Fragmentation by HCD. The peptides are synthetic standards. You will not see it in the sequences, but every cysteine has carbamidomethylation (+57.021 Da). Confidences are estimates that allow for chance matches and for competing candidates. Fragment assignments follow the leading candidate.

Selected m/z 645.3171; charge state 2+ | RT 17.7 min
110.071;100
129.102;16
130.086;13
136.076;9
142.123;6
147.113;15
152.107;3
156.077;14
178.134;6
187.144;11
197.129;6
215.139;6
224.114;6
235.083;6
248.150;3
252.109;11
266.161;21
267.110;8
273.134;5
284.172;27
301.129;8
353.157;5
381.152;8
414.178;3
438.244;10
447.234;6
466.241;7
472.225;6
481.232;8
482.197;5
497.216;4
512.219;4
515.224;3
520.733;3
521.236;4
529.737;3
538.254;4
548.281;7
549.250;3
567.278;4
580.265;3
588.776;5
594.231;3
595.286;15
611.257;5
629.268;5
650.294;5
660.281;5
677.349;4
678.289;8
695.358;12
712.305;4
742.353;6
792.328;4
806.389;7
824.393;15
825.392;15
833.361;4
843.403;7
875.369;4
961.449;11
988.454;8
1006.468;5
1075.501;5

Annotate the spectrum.
- 147.11: y1 +K
- 284.17: y2 +H
- 447.23: y3 +Y
- 548.28: y4 +T
- 695.36: y5 +F
- 824.39: y6 +E
- 961.45: y7 +H
- 481.23: y7^2+
- 1075.50: y8 +N
- 538.25: y8^2+
- 588.78: y9^2+ +T
- 215.14: b2 +LT
- 466.24: b4 +NH
- 595.29: b5 +E
- 742.35: b6 +F
- 843.40: b7 +T
- 1006.47: b8 +Y
- 129.10: y1-18
- 130.09: y1-17
- 266.16: y2-18
- 677.35: y5-18
- 806.39: y6-18
- 472.23: y7-18^2+
- 529.74: y8-17^2+
- 580.27: y9-17^2+
- 197.13: b2-18
- 825.39: b7-18
- 988.45: b8-18
- 187.14: a2
- 438.24: a4
- 224.11: int(NH-28)
- 252.11: int(NH)
- 267.11: int(HE)
- 273.13: int(YH-28)
- 301.13: int(YH)
- 353.16: int(TNH)
- 381.15: int(NHE)
- 414.18: int(HEF)
- 482.20: int(TNHE)
- 515.22: int(HEFT)
- 549.25: int(FTYH)
- 110.07: imm(H)
- 136.08: imm(Y)

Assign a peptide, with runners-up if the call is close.
LTNHEFTYHK
Certainty: 99%
Alternative assignments: -

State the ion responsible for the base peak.
m/z 110.071 is assigned as imm(H), that is, the immonium ion of histidine.